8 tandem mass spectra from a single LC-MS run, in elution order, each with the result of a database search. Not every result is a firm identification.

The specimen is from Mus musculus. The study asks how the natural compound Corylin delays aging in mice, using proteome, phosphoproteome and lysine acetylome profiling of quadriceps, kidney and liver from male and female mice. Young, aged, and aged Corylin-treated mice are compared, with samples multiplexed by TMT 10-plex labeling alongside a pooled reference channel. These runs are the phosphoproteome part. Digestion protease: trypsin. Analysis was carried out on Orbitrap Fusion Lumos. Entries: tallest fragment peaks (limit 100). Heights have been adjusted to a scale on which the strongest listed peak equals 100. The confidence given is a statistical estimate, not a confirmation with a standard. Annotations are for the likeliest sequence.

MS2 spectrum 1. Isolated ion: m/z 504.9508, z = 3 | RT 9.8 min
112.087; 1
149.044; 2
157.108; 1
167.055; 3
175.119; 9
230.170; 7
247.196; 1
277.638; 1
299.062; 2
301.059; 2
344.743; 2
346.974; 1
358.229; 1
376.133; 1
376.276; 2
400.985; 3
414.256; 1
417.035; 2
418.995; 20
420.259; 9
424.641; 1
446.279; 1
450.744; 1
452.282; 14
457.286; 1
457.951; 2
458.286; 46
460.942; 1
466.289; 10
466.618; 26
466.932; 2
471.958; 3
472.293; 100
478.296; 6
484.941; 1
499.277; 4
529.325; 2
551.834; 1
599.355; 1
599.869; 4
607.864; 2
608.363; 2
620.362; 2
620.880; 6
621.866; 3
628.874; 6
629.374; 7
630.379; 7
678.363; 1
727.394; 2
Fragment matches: 175.119 y1 +R, 344.743 y3 2+ +K[+229.1629]R, 499.277 y6 2+ +AGT[+79.9663], 358.229 b1 +[+229.1629]-Q, 157.108 y1-H2O, 529.325 y8-H3PO4 2+, 727.394 b6-H3PO4, 620.880 b8-H3PO4 2+, 472.293 precursor-H3PO4 3+, 112.087 immonium R-NH3, 230.170 intact tag
Rank 1: [+229.1629]-QSAAGT[+79.9663]K[+229.1629]RR (long shot); else [+229.1629]-QS[+79.9663]AAGTK[+229.1629]RR (long shot)

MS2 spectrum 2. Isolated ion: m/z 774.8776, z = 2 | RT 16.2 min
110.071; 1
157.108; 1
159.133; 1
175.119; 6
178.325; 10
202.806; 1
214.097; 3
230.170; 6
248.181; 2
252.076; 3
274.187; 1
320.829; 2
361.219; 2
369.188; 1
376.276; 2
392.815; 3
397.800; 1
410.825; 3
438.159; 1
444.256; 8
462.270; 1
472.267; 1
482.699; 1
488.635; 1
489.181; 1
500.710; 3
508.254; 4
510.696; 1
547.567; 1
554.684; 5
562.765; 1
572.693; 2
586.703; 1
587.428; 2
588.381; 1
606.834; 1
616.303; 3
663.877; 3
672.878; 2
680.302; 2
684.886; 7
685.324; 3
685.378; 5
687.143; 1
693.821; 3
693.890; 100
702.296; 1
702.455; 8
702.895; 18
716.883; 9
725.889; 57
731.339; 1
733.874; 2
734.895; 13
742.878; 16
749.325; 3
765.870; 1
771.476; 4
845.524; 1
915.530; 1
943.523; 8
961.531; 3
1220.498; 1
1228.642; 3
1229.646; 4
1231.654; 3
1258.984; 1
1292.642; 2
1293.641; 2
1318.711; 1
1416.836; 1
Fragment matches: 175.119 y1 +R, 274.187 y2 +V, 361.219 y3 +S, 508.254 y4 +M[+15.9949], 680.302 y6 +GD, 587.428 b1 +[+229.1629]-K[+229.1629], 702.455 b2 +D, 157.108 y1-H2O, 444.256 y4-CH4SO, 616.303 y6-CH4SO, 749.325 y7-H3PO4, 771.476 b3-H3PO4, 943.523 b5-H3PO4, 472.267 b5-H3PO4 2+, 725.889 precursor-H3PO4 2+, 742.878 precursor-CH4SO 2+, 765.870 precursor-H2O 2+, 230.170 intact tag
Rank 1: [+229.1629]-K[+229.1629]DS[+79.9663]GDM[+15.9949]SVR (near certain)

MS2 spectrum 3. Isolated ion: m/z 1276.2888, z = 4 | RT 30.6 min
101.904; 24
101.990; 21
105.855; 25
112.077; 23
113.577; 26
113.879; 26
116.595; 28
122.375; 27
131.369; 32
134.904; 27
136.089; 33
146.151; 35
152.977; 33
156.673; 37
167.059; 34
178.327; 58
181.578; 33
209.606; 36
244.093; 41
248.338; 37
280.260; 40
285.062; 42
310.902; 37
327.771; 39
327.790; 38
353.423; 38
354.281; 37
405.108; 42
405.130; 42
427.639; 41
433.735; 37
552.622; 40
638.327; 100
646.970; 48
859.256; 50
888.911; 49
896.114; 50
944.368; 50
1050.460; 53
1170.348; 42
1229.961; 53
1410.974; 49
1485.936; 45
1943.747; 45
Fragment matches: none made
Rank 1: unidentified

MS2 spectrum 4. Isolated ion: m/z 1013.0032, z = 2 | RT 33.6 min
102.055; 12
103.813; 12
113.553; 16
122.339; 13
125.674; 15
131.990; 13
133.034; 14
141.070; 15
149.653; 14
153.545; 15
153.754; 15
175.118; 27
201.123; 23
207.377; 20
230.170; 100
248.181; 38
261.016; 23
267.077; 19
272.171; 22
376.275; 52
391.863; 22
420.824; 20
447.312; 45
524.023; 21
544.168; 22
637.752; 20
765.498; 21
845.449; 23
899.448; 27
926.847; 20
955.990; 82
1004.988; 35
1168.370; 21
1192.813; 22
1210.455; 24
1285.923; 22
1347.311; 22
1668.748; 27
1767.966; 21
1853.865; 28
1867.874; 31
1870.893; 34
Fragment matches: none made
Rank 1: unidentified

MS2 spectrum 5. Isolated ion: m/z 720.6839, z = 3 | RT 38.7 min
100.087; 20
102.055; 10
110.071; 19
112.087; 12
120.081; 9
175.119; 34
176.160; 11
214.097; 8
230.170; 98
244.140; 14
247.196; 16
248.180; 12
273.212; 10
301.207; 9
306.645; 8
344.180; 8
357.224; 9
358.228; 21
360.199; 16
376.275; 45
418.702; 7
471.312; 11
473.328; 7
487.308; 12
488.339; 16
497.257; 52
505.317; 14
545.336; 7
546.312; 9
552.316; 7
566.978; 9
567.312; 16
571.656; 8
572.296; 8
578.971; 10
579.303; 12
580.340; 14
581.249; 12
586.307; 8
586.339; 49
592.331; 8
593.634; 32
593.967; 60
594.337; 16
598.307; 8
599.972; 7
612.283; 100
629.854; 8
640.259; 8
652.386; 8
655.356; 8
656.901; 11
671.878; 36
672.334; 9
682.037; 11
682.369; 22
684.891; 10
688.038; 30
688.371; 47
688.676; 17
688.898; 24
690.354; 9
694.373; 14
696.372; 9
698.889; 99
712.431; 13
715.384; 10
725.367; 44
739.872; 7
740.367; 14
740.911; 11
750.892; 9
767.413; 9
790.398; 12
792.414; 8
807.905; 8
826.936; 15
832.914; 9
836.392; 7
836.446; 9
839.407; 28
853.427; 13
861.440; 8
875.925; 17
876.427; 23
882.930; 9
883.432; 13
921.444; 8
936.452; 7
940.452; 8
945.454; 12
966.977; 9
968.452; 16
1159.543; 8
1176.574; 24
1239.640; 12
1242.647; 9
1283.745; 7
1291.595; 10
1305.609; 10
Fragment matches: none made
Rank 1: not identified

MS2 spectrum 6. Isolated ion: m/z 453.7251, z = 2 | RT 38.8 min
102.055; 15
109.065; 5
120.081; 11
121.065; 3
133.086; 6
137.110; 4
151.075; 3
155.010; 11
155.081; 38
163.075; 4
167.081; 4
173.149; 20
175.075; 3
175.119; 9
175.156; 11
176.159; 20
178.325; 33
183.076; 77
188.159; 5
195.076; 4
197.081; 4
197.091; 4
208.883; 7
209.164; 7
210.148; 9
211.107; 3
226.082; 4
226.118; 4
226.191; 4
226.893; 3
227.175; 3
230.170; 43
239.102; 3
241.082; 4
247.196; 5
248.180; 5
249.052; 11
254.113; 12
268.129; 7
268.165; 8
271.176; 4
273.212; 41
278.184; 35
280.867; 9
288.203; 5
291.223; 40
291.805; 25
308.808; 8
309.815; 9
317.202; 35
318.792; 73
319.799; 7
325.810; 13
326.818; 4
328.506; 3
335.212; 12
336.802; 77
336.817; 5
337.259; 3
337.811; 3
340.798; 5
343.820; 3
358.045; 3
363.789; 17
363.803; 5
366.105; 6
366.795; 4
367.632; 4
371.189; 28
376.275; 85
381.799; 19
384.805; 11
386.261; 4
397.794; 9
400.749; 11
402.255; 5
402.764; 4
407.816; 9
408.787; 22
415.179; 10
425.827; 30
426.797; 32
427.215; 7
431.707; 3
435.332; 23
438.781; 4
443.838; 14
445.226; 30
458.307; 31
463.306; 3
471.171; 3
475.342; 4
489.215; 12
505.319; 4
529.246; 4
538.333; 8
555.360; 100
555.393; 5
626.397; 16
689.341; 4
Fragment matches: 175.119 y1 +R, 288.203 y2 +L, 458.307 y4 +GL, 555.360 y5 +P, 278.184 y5 2+, 626.397 y6 +A, 271.176 y2-NH3, 538.333 y5-NH3, 183.076 b2-H3PO4, 254.113 b3-H3PO4, 226.118 internal APG, 268.165 internal PGL
Rank 1: [+42.0106]-S[+79.9663]AAPGLLR (likely)

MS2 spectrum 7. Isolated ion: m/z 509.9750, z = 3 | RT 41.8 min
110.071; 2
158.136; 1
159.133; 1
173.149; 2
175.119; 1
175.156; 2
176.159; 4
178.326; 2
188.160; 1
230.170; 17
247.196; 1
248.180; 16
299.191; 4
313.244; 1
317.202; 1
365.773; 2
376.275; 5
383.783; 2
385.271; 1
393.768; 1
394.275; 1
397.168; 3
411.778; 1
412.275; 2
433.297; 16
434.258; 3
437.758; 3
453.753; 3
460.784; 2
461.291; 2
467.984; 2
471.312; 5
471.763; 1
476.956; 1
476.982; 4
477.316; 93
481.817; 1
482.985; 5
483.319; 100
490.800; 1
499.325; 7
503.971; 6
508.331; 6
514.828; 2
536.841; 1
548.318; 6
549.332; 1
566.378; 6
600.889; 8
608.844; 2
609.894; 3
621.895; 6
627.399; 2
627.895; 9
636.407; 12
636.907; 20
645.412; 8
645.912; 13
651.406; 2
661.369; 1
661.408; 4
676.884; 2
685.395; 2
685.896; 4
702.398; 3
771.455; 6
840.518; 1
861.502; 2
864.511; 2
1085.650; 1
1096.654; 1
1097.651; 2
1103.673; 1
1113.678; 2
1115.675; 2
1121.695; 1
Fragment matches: 376.275 y1 +K[+229.1629], 433.297 y2 +G, 548.318 y3 +D, 661.408 y4 +L, 566.378 y6 2+ +IK[+229.1629], 397.168 b1 +[+229.1629]-S[+79.9663], 434.258 b3 2+ +IK[+229.1629], 490.800 b4 2+ +L, 412.275 b2-H3PO4, 385.271 b3-H3PO4 2+, 499.325 b5-H3PO4 2+, 477.316 precursor-H3PO4 3+, 503.971 precursor-H2O 3+, 230.170 intact tag
Rank 1: [+229.1629]-S[+79.9663]IK[+229.1629]LDGK[+229.1629] (very likely)

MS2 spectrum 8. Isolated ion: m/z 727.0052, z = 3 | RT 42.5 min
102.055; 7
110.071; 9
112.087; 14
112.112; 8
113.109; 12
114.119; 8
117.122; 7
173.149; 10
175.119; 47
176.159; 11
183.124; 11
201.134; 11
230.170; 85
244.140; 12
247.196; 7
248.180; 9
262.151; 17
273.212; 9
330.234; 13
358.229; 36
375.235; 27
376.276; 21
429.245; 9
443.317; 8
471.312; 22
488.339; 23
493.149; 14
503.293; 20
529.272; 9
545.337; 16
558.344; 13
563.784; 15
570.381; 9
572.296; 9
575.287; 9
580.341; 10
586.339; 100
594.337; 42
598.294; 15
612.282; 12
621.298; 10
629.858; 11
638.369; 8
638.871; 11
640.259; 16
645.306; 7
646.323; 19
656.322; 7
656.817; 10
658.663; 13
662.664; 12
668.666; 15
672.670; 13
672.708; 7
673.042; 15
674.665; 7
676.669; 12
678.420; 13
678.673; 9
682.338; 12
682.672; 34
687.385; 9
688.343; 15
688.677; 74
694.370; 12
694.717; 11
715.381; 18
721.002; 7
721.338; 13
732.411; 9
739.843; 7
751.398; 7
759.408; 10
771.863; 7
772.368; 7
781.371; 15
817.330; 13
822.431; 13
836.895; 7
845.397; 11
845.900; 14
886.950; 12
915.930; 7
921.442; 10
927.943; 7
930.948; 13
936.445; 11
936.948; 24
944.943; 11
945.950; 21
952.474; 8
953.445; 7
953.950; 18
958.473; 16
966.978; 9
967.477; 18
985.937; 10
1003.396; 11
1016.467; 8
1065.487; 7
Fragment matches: none made
Rank 1: no confident match